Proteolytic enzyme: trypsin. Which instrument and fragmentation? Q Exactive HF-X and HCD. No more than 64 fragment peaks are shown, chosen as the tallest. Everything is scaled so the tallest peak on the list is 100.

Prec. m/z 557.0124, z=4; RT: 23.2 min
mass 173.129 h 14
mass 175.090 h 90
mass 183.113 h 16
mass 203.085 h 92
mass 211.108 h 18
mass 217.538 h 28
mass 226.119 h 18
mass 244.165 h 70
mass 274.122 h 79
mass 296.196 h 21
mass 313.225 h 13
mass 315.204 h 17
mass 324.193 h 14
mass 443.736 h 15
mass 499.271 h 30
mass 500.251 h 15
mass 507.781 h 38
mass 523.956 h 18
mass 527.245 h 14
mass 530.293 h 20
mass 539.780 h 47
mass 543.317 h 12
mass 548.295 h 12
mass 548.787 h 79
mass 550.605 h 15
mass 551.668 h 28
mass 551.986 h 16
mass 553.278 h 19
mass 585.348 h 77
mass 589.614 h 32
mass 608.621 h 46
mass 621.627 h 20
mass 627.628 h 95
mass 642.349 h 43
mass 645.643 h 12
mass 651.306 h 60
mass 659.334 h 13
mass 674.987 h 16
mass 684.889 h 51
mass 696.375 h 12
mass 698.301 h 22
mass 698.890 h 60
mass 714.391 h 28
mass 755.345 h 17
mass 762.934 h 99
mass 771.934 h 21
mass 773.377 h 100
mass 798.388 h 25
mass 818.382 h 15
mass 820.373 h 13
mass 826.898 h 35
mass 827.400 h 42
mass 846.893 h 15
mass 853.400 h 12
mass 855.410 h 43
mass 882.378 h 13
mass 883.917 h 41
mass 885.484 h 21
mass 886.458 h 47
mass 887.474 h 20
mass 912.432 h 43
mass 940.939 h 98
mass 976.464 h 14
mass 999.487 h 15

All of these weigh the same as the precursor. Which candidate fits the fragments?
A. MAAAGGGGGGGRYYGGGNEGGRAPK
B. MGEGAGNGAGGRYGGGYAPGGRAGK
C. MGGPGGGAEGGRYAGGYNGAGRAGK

The peptide is MAAAGGGGGGGRYYGGGNEGGRAPK (A).

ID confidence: 99%
Annotated peaks: a2 at 175.090; b2 at 203.085; y2 at 244.165; b3 at 274.122; y3 at 315.204; y11²⁺ at 500.251; y6 at 585.348; y19³⁺ at 589.614; y20³⁺ at 608.621; y21³⁺ at 627.628; y22³⁺ at 651.306; y23³⁺ at 674.987; y7-H2O at 696.375; y7 at 714.391; y16²⁺ at 798.388; y17-NH3²⁺ at 818.382; y17²⁺ at 826.898; y17²⁺+i at 827.400; y18-NH3²⁺ at 846.893; y18²⁺ at 855.410; y19²⁺ at 883.917; y20²⁺ at 912.432; y21²⁺ at 940.939; y22²⁺ at 976.464; y11 at 999.487